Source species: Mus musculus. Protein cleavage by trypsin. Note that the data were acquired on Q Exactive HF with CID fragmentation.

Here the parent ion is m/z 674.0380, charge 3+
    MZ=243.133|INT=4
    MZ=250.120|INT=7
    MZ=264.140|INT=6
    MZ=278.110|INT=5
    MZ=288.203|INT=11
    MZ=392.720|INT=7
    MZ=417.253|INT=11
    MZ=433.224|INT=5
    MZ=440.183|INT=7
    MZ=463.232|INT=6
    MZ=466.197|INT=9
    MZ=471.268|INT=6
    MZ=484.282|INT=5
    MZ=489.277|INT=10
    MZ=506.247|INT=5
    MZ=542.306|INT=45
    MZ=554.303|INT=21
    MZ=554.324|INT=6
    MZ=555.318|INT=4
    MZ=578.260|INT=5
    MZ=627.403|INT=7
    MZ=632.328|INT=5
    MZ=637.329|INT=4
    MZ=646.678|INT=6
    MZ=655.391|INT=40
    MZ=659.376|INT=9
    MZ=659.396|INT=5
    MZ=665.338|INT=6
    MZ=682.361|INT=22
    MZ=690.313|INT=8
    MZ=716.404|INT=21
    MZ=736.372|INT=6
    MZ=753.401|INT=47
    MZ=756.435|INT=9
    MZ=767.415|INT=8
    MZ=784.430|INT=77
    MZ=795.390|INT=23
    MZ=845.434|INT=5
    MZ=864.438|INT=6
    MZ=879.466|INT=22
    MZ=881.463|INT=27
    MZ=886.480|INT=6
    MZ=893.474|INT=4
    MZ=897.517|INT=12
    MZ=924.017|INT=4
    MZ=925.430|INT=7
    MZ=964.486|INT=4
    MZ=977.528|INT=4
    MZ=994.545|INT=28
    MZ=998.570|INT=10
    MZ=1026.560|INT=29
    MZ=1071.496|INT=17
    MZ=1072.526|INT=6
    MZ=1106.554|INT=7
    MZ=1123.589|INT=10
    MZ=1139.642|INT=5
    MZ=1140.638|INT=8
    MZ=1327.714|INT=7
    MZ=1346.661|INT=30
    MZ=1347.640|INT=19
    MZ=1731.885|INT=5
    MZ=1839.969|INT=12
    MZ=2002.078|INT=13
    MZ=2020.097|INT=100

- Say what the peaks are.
  288.203 (y2 +LR), 554.303 (y4 +HE), 682.361 (y5 +Q), 753.401 (y6 +A), 881.463 (y7 +Q), 994.545 (y8 +L), 1123.589 (y9 +E), 471.268 (b4), 542.306 (b5 +A), 655.391 (b6 +L), 784.430 (b7 +E), 392.720 (b7++), 897.517 (b8 +I), 1026.560 (b9 +E), 1139.642 (b10 +L), 665.338 (y5-NH3), 736.372 (y6-NH3), 864.438 (y7-NH3), 977.528 (y8-NH3), 1106.554 (y9-NH3), 756.435 (a7), 998.570 (a9), 2020.097 (parent), 243.133 (internal-LE)

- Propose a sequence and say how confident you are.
  * RTVNALEIELQAQHELR [near certain]

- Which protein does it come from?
  Keratin, type I cuticular Ha3-I (Krt33a, Q8K0Y2), residues 277 to 293.

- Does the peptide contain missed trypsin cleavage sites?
  1 skipped, after R1.

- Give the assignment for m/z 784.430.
  The peak at m/z 784.430 is the ion b7, which here means the first 7 residues (RTVNALE), charge 1+.

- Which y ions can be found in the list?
  y2, y4, y5, y6, y7, y8 and y9.